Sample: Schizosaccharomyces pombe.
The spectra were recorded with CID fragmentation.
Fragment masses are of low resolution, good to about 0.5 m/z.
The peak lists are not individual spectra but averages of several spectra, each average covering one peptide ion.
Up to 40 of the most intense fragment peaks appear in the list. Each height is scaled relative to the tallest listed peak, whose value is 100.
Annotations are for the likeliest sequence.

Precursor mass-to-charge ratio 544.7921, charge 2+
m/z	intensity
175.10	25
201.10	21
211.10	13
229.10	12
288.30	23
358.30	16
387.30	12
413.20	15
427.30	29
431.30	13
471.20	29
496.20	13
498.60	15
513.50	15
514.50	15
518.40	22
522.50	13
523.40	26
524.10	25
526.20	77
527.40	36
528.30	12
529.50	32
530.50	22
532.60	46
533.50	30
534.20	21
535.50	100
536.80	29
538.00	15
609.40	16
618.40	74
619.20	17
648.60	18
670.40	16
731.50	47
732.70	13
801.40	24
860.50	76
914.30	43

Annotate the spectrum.
175.10 is y1, 201.10 is a2, 211.10 is b2-H2O, 229.10 is b2, 288.30 is y2, 358.30 is b3, 387.30 is y3, 471.20 is b4, 535.50 is parent-H2O²⁺, 618.40 is y5, 731.50 is y6, 801.40 is b7, 860.50 is y7

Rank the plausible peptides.
DIELAC(cam)VIR
ID confidence: secure, 99%

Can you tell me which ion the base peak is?
The m/z 535.50 peak is parent-H2O²⁺, meaning the whole peptide after loss of water.

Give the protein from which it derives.
Uncharacterized FCP1 homology domain-containing protein C1271.03c (SPBC1271.03c, O94336), residues 183 to 191.

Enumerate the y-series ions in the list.
y1, y2, y3, y5, y6 and y7.

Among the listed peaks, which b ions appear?
b2, b3, b4 and b7.